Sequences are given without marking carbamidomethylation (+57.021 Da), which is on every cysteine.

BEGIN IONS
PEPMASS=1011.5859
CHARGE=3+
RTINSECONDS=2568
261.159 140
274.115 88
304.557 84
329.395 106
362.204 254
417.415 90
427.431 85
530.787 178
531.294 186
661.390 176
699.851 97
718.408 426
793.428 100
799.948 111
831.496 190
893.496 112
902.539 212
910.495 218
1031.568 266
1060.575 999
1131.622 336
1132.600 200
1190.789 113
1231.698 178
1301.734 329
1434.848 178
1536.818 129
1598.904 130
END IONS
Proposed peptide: ALLSKPQLLLLDEPSLGLAPQVTEAIFR
Estimated probability: 0.60
Competing matches: something unlisted (0.40)
Ion assignments:
| m/z | ion |
|---|---|
| 1060.58 | y9 |
| 530.79 | y9^2 |
| 1131.62 | y10 |
| 1301.73 | y12 |
| 1598.90 | y15 |
| 799.95 | y15^2 |
| 1190.79 | b11 |
| 1434.85 | b13 |
| 261.16 | internal-IF |
| 531.29 | y9^2 isotope |

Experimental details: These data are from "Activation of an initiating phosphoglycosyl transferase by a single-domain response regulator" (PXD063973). Organism(s): Myxococcus xanthus DK 1622. Recorded for this sample: strain: DK1622 background; material: cells. Cleaved with trypsin. Instrument: Orbitrap Exploris 480; fragmentation: HCD.